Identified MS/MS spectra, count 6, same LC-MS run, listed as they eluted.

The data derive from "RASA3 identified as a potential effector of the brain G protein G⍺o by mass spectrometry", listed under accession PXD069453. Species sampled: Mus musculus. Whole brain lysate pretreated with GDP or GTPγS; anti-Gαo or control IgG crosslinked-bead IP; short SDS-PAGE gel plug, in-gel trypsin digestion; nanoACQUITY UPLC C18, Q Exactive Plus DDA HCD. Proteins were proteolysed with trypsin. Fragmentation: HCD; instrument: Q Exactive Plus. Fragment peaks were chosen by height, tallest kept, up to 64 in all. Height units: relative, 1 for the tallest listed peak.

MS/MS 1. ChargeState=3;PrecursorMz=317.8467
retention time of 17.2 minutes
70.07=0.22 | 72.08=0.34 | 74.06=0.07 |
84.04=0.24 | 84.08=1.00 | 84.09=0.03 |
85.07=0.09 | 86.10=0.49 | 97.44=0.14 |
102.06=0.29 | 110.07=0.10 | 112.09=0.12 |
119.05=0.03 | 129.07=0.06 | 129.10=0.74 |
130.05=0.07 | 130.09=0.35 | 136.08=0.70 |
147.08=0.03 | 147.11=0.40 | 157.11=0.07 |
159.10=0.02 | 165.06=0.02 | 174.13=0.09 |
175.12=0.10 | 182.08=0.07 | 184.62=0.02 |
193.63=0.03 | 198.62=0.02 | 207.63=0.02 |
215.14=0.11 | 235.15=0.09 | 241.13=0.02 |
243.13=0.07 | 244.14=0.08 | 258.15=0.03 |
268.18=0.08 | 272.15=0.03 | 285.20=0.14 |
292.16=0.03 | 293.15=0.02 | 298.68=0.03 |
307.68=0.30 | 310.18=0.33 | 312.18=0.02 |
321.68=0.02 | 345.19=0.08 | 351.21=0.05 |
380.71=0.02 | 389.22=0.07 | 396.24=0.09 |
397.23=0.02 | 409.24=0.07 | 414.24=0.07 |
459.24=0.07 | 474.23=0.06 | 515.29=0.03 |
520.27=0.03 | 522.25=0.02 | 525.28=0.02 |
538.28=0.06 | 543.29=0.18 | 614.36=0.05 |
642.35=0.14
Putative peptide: RKEEVYK
Confidence: very high, 99%
Close rivals: none close
Elemental formula: C42H70N12O13
Explained intensity: 68%
Bonds covered: 5 of 6
Ion assignments: 72.08: imm V; 74.06: y1^2; 84.04: imm E-H2O; 84.08: imm K-NH3; 102.06: imm E; 112.09: imm R-NH3; 129.10: y1-H2O; 130.09: y1-NH3; 136.08: imm Y; 147.08: y2-NH3^2; 147.11: y1; 198.62: b3-H2O^2; 207.63: b3^2; 268.18: b2-NH3; 272.15: b4^2; 285.20: b2; 292.16: y2-H2O; 293.15: y2-NH3; 310.18: y2; 321.68: b5^2; 389.22: y6-H2O^2; 396.24: b3-H2O; 409.24: y3; 414.24: b3; 515.29: a4; 520.27: y4-H2O; 525.28: b4-H2O; 538.28: y4; 543.29: b4; 614.36: a5; 642.35: b5

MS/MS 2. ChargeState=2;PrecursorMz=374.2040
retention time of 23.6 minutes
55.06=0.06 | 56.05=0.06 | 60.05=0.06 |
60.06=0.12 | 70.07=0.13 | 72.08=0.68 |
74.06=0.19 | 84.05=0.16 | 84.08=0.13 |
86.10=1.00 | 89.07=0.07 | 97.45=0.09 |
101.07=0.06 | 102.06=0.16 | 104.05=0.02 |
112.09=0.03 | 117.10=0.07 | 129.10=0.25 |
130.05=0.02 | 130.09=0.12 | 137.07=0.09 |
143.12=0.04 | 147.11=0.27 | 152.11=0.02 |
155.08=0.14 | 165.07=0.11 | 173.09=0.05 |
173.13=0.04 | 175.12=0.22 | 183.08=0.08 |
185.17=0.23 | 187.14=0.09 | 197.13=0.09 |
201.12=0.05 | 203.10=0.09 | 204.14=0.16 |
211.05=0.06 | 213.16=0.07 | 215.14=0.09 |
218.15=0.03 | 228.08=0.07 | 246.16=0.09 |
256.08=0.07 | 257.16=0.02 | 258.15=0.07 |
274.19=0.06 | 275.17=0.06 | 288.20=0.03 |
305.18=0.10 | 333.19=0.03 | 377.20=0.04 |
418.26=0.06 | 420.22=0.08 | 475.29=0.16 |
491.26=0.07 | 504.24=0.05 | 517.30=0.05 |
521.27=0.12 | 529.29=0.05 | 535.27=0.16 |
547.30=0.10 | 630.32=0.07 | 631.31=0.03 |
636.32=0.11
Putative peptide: VTGANTGK
Confidence: high, 95%
Close rivals: none close
Elemental formula: C30H54N10O12
Explained intensity: 30%
Bonds covered: 5 of 7
Ion assignments: 72.08: imm V; 74.06: imm T; 84.08: imm K-NH3; 129.10: y1-H2O; 130.09: y1-NH3; 147.11: y1; 173.13: a2; 201.12: b2; 204.14: y2; 258.15: b3; 305.18: y3; 630.32: y7-H2O; 631.31: y7-NH3

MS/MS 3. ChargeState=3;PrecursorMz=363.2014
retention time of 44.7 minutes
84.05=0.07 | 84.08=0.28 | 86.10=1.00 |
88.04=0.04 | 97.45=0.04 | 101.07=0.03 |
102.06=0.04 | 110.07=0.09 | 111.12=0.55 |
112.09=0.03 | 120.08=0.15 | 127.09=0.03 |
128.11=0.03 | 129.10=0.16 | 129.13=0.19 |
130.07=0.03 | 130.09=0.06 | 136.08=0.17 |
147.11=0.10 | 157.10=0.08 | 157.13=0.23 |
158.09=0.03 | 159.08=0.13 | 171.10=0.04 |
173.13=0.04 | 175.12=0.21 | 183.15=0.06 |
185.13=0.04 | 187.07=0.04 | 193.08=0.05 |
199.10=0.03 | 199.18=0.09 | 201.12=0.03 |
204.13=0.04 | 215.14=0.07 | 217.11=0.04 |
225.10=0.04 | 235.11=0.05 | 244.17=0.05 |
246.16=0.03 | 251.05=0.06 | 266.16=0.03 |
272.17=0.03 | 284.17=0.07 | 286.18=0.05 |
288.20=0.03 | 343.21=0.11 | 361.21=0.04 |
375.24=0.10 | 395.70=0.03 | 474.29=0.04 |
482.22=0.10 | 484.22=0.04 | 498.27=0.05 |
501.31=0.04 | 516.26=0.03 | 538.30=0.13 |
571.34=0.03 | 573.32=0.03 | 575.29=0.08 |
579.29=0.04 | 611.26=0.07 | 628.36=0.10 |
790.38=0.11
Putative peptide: ALISQYQHK
Confidence: very high, 99%
Close rivals: none close
Elemental formula: C49H78N14O14
Explained intensity: 43%
Bonds covered: 5 of 8
Ion assignments: 84.05: imm Q-NH3; 84.08: imm K-NH3; 86.10: imm L/I; 101.07: imm Q; 110.07: imm H; 129.10: y1-H2O; 130.09: y1-NH3; 136.08: imm Y; 147.11: y1; 157.13: a2; 185.13: b2; 266.16: y2-H2O; 284.17: y2; 395.70: y6^2; 575.29: y4; 790.38: y6

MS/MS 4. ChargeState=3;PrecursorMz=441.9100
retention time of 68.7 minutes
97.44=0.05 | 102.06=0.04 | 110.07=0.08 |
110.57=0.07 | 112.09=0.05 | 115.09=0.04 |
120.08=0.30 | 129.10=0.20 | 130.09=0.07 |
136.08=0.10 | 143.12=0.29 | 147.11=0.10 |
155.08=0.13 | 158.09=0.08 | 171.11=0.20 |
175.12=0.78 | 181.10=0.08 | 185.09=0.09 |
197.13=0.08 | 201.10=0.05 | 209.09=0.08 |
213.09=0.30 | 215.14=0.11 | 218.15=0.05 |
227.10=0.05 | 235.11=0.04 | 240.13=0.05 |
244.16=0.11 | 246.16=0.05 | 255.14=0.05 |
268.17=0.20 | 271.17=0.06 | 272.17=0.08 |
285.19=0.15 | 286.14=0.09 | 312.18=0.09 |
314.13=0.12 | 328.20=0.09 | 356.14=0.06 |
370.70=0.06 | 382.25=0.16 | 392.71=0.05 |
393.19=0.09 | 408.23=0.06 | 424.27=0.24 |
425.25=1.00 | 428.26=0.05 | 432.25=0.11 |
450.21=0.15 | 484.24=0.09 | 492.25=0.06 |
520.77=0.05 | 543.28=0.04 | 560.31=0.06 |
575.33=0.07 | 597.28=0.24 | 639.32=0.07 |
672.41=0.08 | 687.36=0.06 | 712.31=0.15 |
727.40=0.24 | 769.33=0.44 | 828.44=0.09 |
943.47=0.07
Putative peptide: GLIPDTPEEKPK
Confidence: high, 90%
Close rivals: none close
Elemental formula: C59H98N14O20
Explained intensity: 17%
Bonds covered: 7 of 11
Ion assignments: 102.06: imm E; 129.10: y1-H2O; 130.09: y1-NH3; 143.12: a2; 147.11: y1; 171.11: b2; 244.16: y2; 520.77: y9^2; 727.40: y6; 828.44: y7; 943.47: y8

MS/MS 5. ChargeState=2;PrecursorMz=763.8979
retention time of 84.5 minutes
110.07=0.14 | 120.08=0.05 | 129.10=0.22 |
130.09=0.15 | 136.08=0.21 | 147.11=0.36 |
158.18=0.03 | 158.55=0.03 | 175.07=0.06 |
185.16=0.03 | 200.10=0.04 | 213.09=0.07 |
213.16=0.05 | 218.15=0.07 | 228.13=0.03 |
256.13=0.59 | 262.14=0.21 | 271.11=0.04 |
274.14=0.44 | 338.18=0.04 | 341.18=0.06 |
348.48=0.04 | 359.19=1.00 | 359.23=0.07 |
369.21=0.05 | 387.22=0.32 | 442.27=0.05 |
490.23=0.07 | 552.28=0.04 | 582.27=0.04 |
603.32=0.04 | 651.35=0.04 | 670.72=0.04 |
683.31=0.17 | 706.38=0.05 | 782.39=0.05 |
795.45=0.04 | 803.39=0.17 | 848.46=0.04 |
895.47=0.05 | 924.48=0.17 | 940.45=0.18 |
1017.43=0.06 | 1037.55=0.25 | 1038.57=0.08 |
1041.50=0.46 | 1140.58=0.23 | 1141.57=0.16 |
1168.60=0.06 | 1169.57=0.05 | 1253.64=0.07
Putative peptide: SSVLVTHAELMPDK
Confidence: very high, 99%
Close rivals: none close
Elemental formula: C66H111N17O22S
Explained intensity: 74%
Bonds covered: 11 of 13
Ion assignments: 110.07: imm H; 129.10: y1-H2O; 130.09: y1-NH3; 147.11: y1; 175.07: b2; 185.16: int(VL-CO); 213.09: int(PD); 213.16: int(VL); 256.13: b3-H2O; 262.14: y2; 274.14: b3; 338.18: int(VTH); 341.18: y3-H2O; 359.19: y3; 369.21: b4-H2O; 387.22: b4; 490.23: y4; 603.32: y5; 706.38: b7-H2O; 803.39: y7; 924.48: b9; 940.45: y8; 1037.55: b10; 1041.50: y9; 1168.60: b11

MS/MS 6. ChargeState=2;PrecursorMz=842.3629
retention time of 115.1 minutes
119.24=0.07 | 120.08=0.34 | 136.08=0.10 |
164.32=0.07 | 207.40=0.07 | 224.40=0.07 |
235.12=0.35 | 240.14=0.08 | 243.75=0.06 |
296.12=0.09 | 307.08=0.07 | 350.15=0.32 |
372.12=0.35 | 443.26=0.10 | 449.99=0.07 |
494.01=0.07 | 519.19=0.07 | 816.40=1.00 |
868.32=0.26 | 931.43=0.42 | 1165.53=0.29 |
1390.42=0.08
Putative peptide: (pyro)-QEMFPHDPAEALC(cam)R
Confidence: high, 90%
Close rivals: none close
Elemental formula: C72H106N20O23S2
Explained intensity: 77%
Bonds covered: 4 of 13
Ion assignments: 120.08: imm F; 235.12: int(PH); 350.15: int(PHD); 372.12: b3; 519.19: b4; 816.40: y7; 868.32: b7; 931.43: y8; 1165.53: y10